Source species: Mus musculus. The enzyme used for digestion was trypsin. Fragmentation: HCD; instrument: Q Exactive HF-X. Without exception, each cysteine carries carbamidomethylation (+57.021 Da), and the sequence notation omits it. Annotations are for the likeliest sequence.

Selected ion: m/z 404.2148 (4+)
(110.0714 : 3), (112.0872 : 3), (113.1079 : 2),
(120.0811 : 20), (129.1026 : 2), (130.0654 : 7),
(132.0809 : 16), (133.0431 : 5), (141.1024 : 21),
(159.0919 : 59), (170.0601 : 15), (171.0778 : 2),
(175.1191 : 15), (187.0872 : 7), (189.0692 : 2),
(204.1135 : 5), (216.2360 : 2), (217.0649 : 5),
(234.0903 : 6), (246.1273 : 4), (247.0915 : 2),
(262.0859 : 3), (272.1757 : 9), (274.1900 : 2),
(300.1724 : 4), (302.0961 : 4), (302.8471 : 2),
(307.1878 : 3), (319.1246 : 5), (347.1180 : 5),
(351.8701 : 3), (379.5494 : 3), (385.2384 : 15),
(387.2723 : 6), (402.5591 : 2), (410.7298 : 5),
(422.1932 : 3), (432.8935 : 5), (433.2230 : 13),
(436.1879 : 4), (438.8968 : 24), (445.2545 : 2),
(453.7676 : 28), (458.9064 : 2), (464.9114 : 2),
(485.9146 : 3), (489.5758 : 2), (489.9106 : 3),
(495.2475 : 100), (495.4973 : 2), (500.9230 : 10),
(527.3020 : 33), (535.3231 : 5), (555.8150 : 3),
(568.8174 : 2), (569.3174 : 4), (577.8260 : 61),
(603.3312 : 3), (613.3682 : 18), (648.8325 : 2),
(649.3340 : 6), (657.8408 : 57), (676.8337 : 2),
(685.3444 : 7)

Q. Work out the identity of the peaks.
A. {"imm(H)": 110.0714, "imm(R-NH3)": 112.0872, "imm(F)": 120.0811, "imm(C(cam))": 133.0431, "imm(W)": 159.0919, "y1+": 175.1191, "CT-CO internal": 234.0903, "CT internal": 262.0859, "a2+": 272.1757, "y2+": 274.1900, "b2+": 300.1724, "y7+++": 302.8471, "y5++": 307.1878, "WC-CO internal": 319.1246, "WC internal": 347.1180, "y8+++": 351.8701, "y6++": 385.2384, "y3+": 387.2723, "y10+++": 438.8968, "y7-NH3++": 445.2545, "y7++": 453.7676, "y11+++": 500.9230, "y8++": 527.3020, "y9-H2O++": 568.8174, "y9-NH3++": 569.3174, "y9++": 577.8260, "y5+": 613.3682, "y10-H2O++": 648.8325, "y10-NH3++": 649.3340, "y10++": 657.8408}

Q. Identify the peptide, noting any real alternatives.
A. LWCTFHRPELVR, probability 0.99